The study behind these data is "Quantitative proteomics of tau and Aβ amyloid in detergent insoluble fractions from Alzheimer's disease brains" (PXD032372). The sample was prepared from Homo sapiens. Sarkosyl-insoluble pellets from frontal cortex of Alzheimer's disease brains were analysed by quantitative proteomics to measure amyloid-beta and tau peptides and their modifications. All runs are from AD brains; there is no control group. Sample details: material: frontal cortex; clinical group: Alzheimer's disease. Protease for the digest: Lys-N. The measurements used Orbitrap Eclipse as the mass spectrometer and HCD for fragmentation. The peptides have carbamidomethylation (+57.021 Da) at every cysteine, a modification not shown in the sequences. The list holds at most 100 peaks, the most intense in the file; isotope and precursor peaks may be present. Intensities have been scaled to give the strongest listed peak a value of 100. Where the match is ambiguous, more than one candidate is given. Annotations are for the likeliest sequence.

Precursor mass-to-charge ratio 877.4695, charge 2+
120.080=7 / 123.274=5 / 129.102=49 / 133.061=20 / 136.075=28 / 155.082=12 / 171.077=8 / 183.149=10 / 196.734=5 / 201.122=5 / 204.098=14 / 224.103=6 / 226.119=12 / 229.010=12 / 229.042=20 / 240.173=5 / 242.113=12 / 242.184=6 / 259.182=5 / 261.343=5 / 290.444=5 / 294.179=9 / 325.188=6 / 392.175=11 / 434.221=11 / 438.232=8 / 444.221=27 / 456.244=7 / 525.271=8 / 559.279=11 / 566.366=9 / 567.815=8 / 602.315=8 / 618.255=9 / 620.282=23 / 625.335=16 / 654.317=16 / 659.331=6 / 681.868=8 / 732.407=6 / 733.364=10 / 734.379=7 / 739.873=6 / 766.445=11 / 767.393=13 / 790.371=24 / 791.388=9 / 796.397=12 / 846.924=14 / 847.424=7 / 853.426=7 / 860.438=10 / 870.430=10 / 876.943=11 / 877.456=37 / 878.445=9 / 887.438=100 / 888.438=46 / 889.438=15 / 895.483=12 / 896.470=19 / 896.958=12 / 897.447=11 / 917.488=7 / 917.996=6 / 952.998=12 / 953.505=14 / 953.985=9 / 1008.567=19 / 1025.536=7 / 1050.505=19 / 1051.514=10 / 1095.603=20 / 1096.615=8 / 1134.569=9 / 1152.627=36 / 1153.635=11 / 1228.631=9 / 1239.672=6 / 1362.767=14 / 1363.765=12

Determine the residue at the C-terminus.
That is asparagine (N).

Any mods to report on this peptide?
No.

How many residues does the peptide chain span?
A total of 17 residues.

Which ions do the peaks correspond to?
133.061 y1 | 204.098 y2 | 392.175 y4 | 602.315 y6 | 659.331 y7 | 242.184 b2 | 566.366 b5 | 766.445 b7 | 895.483 b8 | 1008.567 b9 | 1095.603 b10 | 1152.627 b11 | 625.335 b12^2 | 1362.767 b13 | 732.407 b14^2 | 567.815 b11-H2O^2 | 224.103 internal SGP-H2O | 242.113 internal SGP | 325.188 internal PQV | 1096.615 b10 M+1 | 1153.635 b11 M+1 | 1363.765 b13 M+1

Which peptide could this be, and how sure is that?
KLPQVAEEISGPLTSAN (99%)
Probable second peptide in the scan: KCDVDIRKDLYANTVLSGGTTM[+15.9949]YPGIADRMQ (4+), giving 618.255 b5 | 620.282 y5 | 733.364 y6 | 887.438 b7 | 1050.505 y9